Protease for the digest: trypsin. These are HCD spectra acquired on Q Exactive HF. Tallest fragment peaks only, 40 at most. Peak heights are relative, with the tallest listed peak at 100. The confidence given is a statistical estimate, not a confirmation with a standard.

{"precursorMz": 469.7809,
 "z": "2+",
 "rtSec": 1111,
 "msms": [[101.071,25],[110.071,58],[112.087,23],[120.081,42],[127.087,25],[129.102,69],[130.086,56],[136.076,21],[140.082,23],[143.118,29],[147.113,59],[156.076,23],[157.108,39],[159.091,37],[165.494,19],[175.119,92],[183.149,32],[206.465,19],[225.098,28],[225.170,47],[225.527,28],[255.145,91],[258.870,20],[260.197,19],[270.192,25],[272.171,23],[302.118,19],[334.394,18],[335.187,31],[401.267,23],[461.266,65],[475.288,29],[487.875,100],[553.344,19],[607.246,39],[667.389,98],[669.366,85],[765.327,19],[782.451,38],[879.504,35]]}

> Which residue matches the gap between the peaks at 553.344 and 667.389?
Measured gap 114.045 versus residue mass 114.043: a match to asparagine (N).

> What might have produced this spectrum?
RLPVSNPR
Assignment confidence: 99%

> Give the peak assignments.
112.09  imm R-NH3
157.11  y1-H2O
175.12  y1
255.15  y2-NH3
270.19  b2
272.17  y2
335.19  y6^2
461.27  p-NH3^2
553.34  b5
667.39  b6
669.37  y6
782.45  y7

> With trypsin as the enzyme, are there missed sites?
1 altogether: after R1.